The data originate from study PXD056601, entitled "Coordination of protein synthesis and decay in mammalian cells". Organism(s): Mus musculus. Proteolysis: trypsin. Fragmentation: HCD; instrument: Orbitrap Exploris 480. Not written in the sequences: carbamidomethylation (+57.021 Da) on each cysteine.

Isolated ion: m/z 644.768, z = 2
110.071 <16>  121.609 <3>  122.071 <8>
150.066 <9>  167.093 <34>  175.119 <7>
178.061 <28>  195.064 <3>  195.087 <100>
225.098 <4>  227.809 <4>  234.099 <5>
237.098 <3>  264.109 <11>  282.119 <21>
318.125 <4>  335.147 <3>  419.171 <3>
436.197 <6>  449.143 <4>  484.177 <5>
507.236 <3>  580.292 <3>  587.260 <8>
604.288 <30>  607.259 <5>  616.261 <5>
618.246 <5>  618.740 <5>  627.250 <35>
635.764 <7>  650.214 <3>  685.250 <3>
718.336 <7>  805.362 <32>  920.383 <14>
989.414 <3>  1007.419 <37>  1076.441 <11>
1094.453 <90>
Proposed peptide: GHSSDSNPATCR (99%)
Elemental formula: C48H77N19O21S
Calculated monoisotopic mass: 1287.5262 Da
Intensity explained: 80%
Cleavages seen: 11 of 11
Protein: RRP12-like protein (Rrp12, Q6P5B0)
Organism: Mus musculus
Neutral mass: 1287.521 Da
Labelled peaks:
- immonium H, 110.071
- a2, 167.093
- y1, 175.119
- b2, 195.087
- int HS, 225.098
- b3-H2O, 264.109
- b3, 282.119
- y2-NH3, 318.125
- y2, 335.147
- y3-NH3, 419.171
- y3, 436.197
- b5, 484.177
- y4, 507.236
- y5-NH3, 587.260
- y5, 604.288
- y11-H2O++, 607.259
- y11++, 616.261
- precursor-H2O++, 635.764
- b7, 685.250
- y6, 718.336
- y7, 805.362
- y8, 920.383
- y9-H2O, 989.414
- y9, 1007.419
- y10-H2O, 1076.441
- y10, 1094.453